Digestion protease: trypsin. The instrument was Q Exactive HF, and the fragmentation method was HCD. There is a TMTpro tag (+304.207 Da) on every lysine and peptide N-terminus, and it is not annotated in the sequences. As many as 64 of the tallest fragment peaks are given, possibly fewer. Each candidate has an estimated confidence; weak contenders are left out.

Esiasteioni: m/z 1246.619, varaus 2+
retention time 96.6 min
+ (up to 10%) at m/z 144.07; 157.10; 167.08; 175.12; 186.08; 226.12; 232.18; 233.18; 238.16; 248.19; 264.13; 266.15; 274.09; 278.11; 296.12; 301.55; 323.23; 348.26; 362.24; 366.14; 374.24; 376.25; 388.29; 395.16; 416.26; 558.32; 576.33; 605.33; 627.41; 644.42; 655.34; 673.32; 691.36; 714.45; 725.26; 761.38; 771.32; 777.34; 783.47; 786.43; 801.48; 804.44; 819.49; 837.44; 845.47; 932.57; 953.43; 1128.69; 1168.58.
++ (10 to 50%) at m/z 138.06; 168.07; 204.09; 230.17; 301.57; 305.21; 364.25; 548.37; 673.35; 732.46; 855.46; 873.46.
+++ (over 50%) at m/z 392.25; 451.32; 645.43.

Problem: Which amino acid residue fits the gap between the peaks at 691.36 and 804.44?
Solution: The spacing of 113.08 matches leucine or isoleucine (L/I), whose residue mass is 113.08.

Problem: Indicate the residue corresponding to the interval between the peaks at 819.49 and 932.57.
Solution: The observed gap, 113.08, agrees with the residue mass of leucine or isoleucine (L/I), 113.08.

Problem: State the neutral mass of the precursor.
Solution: Take the m/z, subtract 1.00728, multiply what remains by 2, and you get 2491.223 Da.

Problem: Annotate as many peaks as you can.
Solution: 451.32 is y_1 | 548.37 is y_2 | 645.43 is y_3 | 732.46 is y_4 | 819.49 is y_5 | 932.57 is y_6 | 1128.69 is y_8 | 392.25 is b_1 | 576.33 is b_3 | 691.36 is b_4 | 804.44 is b_5 | 627.41 is y_3-H2O | 714.45 is y_4-H2O | 801.48 is y_5-H2O | 558.32 is b_3-H2O | 673.35 is b_4-H2O | 786.43 is b_5-H2O | 873.46 is b_6-H3PO4 | 953.43 is b_6-H2O | 364.25 is a_1 | 305.21 is cleaved tag

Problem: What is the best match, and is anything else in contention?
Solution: SPSDLS[+79.9663]PES[+79.9663]PVLSSPPK
Certainty: high, 95%
Could also be: none found

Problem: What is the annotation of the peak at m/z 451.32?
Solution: m/z 451.32: y_1, the last residue (K), charge 1+.

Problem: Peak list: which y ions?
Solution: y1, y2, y3, y4, y5, y6 and y8.